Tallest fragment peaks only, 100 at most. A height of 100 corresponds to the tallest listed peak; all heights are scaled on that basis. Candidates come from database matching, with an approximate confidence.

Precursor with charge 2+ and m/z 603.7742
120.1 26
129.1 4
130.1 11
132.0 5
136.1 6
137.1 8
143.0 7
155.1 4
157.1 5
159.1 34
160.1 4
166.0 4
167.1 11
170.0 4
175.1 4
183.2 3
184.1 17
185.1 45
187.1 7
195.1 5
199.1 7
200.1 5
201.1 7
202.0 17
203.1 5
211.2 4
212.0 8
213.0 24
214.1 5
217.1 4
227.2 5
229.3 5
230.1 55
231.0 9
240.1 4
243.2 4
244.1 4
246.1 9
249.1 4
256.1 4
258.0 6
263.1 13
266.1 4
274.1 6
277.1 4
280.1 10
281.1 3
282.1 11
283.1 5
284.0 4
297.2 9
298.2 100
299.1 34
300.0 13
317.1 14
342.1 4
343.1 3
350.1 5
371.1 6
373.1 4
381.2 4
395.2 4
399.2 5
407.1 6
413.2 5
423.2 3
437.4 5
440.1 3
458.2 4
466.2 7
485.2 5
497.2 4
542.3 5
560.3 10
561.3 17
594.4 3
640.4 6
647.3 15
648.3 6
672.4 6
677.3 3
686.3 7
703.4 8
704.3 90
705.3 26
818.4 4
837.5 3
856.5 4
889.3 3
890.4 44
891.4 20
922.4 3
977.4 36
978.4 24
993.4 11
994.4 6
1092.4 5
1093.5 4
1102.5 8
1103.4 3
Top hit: NDSWGSFDLR(+10.01)
Probability correct: 99%
Theoretical neutral mass: 1205.5341 Da
Precursor mass error: -0.2 ppm
Share of listed intensity explained: 58%
Source protein: FMR1-interacting protein NUFIP2 (NUFIP2, Q7Z417)
Position in protein: 650-659
Stretches of unproven order: G5-S6
Marked peaks: y1 +R(+10.01) = 185.1; y2 +L = 298.2; y3 +D = 413.2; y4 +F = 560.3; y6 +GS = 704.3; y7 +W = 890.4; y8 +S = 977.4; y9 +D = 1092.4; b2 +ND = 230.1; b3 +S = 317.1; y1-H2O = 167.1; y2-H2O = 280.1; y3-H2O = 395.2; y6-H2O = 686.3; b2-H2O = 212.0; b2-NH3 = 213.0; b4-H2O = 485.2; a2 = 202.0; y5 or b6 = 647.3; imm(F) = 120.1; imm(W) = 159.1; y6 isotope = 705.3; y7 isotope = 891.4; y8 isotope = 978.4; y9 isotope = 1093.5

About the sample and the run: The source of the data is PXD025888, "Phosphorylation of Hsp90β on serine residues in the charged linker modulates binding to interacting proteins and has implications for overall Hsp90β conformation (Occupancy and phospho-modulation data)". The sample under study is from Homo sapiens. Acquisition instrument: Orbitrap Fusion. Fragments were measured at unit resolution, so match them within 0.5 m/z.